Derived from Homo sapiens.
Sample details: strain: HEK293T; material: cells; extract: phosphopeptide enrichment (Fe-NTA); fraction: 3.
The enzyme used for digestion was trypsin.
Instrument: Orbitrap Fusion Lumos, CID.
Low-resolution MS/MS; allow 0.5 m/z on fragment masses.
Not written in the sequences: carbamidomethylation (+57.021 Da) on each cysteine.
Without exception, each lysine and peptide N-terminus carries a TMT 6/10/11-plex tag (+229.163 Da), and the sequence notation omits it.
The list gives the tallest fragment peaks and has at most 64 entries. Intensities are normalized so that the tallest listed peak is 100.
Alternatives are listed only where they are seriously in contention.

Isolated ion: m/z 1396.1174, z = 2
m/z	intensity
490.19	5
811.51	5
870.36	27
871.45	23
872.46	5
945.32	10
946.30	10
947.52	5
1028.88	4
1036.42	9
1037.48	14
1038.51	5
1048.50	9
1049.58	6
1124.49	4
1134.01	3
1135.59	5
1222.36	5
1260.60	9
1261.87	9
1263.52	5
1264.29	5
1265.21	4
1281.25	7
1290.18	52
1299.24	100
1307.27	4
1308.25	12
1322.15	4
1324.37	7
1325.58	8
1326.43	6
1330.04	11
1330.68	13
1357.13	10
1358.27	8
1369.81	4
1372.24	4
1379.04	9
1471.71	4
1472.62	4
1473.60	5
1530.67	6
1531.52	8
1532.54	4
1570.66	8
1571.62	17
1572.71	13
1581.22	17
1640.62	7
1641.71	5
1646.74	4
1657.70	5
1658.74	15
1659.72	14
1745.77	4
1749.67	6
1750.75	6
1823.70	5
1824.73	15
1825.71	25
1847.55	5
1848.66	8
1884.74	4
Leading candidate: DASAQQDSYEFVSPS[+79.9663]PPADVSER (highly likely)
PTMs: phosphorylation on S15
Matched intensity: 19%
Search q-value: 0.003
From protein: BRCA1-associated RING domain protein 1 (BARD1, Q99728)
Observed mass: 2790.220 Da
Residues the ladder does not order: D1-D7, S8-E10, P16-D19, V20-R23
Peak annotations: y4 490.19, y8 870.36, y9 1037.48, b7 945.32, b10 1324.37, b11 1471.71, b12 1570.66, b13 1657.70, y10-98 1036.42, y12-98 1222.36, y13-98 1369.81, b13-17 1640.62, b15-98 1823.70, y9 isotope 1038.51, b11 isotope 1472.62, b13-17 isotope 1641.71